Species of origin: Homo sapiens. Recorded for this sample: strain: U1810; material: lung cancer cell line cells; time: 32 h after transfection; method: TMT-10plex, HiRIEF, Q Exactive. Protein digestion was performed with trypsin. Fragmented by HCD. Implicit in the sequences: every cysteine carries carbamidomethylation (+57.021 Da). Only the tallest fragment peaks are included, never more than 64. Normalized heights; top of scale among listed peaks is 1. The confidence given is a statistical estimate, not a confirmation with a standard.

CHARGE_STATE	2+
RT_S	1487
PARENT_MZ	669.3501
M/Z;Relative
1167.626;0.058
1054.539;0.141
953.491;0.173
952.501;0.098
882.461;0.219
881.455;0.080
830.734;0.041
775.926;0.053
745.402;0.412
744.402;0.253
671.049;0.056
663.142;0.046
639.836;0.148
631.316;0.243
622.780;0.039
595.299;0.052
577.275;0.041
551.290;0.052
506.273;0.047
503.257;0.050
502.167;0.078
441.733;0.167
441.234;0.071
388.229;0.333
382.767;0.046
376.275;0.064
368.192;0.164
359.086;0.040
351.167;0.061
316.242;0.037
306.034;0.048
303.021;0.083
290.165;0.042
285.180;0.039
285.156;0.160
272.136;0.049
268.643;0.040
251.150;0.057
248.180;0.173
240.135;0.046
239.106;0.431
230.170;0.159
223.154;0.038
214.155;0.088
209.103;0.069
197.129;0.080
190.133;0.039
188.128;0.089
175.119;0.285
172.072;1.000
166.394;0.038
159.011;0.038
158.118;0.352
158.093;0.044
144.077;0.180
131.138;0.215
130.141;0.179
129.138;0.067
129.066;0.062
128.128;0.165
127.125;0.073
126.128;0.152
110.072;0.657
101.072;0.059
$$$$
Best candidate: [Carbamyl]-QLTAHLQDVNR
Confidence: 99%
Theoretical neutral mass: 1336.6848 Da; Matched intensity: 45%; Source protein: Dynactin subunit 1 (DCTN1, Q14203); Precursor neutral mass: 1336.686 Da
Peak identities: 101.072 (imm. Q), 110.072 (imm. H), 144.077 (a1), 158.093 (y1-NH3), 172.072 (b1), 175.119 (y1), 209.103 (AH internal), 223.154 (HL-CO internal), 251.150 (HL internal), 272.136 (y2-NH3), 285.156 (b2), 368.192 (b3-H2O), 388.229 (y3), 441.234 (y7++), 503.257 (y4), 577.275 (b5-NH3), 631.316 (y5), 744.402 (y6), 881.455 (y7), 952.501 (y8)